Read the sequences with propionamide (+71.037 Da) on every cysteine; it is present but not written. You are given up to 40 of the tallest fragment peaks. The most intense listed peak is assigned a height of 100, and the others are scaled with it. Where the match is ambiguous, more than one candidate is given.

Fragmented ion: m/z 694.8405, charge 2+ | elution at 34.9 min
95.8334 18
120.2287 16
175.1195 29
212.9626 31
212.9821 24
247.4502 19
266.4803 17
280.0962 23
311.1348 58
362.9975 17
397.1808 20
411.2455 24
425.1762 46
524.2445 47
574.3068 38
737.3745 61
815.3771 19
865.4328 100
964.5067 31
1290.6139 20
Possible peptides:
#1 [Gln->pyro-Glu]-QAQNVQYYHVR 0.99
Modified residues: cyclisation to pyroglutamate on the N-terminus
Explained intensity: 72%
From protein: Peptidoglycan recognition protein 1 (PGLYRP1, Q8SPP7)
Residues: 70-80
Precursor neutral mass: 1387.666 Da
Stretches of unproven order: Q1-Q3, H9-V10
Interpreted peaks:
865.4328 → y6
737.3745 → y5
311.1348 → b3
524.2445 → b5
425.1762 → b4
574.3068 → y4
964.5067 → y7
175.1195 → y1
411.2455 → y3
397.1808 → a4
815.3771 → b7

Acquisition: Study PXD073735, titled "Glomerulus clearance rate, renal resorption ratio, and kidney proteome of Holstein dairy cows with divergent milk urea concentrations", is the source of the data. Species of origin: Bos taurus. Sample conditions: strain: German Holstein; material: kidney cortex and medulla; medium: total mixed ration, 15% crude protein. Proteins were subjected to digestion with trypsin. Instrument: Q Exactive HF.